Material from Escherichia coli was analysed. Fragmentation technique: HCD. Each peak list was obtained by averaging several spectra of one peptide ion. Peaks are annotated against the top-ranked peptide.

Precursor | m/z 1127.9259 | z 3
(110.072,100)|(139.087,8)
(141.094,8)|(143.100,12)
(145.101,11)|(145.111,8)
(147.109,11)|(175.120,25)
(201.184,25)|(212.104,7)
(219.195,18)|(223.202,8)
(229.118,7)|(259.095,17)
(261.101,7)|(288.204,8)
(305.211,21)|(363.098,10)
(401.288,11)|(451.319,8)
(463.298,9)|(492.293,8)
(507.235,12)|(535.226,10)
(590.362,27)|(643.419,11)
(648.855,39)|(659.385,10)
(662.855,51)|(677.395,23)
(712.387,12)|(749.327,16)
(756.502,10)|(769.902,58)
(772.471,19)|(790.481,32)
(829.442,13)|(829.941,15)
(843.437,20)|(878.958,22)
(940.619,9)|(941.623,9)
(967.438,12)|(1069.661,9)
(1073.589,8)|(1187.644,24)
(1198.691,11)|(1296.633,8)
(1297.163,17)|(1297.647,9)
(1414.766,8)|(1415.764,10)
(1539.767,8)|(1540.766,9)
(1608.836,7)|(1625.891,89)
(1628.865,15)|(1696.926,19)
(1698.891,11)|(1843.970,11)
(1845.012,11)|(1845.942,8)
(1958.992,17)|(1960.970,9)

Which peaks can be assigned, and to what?
y1+ +R: 175.120
y2+ +L: 288.204
y3+ +I: 401.288
y5+ +LE: 643.419
y6+ +I: 756.502
y8+ +AI: 940.619
y9+ +E: 1069.661
y10+ +E: 1198.691
y12+ +SE: 1414.766
y14+ +PN: 1625.891
y15+ +A: 1696.926
y16+ +F: 1843.970
y17+ +D: 1958.992
y24++: 1296.633
b2+ +[+304.2054]-WV: 590.362
b3+ +S: 677.395
b4+ +L: 790.481
b7+ +PGE: 1073.589
b9+ +GG: 1187.644
b10++ +H: 662.855
b11++ +V: 712.387
b12++ +D: 769.902
b13++ +F: 843.437
b14++ +A: 878.958
y14-NH3+: 1608.836
b3-H2O+: 659.385
b4-H2O+: 772.471
a1+: 463.298
int(PN): 212.104
int(EE): 259.095
int(PGEGGH): 535.226
Imm-H: 110.072
whole tag: 305.211
y8+ iso1: 941.623
y12+ iso1: 1415.764

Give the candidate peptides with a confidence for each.
[+304.2054]-WVSLPGEGGHVDFAPNSEEEAIILEILR
Certainty: confident, 99%